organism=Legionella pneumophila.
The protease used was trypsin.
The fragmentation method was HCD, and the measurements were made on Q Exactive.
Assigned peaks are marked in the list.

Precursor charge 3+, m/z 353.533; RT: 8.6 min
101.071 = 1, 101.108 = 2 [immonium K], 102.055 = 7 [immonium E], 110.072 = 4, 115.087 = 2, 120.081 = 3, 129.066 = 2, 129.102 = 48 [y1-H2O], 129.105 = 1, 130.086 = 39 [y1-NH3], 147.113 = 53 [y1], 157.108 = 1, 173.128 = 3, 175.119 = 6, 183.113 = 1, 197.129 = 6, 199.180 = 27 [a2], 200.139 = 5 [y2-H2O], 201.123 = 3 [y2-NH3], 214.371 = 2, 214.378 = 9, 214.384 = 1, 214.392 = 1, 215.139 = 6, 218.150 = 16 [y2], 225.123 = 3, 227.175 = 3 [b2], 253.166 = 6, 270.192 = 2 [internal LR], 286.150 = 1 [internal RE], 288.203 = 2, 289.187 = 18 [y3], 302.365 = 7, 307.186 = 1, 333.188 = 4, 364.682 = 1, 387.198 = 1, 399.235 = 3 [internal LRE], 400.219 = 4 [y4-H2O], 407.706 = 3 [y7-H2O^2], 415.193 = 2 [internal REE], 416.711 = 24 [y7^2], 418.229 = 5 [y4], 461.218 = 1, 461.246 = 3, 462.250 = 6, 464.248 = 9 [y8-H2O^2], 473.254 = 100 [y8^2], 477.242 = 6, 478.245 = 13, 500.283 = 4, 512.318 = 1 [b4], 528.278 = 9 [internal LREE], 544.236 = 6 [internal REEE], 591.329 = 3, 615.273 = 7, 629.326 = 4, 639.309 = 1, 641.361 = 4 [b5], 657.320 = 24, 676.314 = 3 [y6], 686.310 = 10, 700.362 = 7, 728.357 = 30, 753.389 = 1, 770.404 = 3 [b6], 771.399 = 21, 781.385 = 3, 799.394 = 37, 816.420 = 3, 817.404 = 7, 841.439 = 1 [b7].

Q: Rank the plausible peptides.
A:
#1 ILREEEAAK | 99%

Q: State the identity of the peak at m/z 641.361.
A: The signal at m/z 641.361 corresponds to b5, namely the first 5 residues (ILREE), charge 1+.

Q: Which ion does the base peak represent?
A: m/z 473.254 represents y8^2, namely the last 8 residues (LREEEAAK), charge 2+.

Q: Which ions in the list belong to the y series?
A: y1, y2, y3, y4, y6, y7 and y8.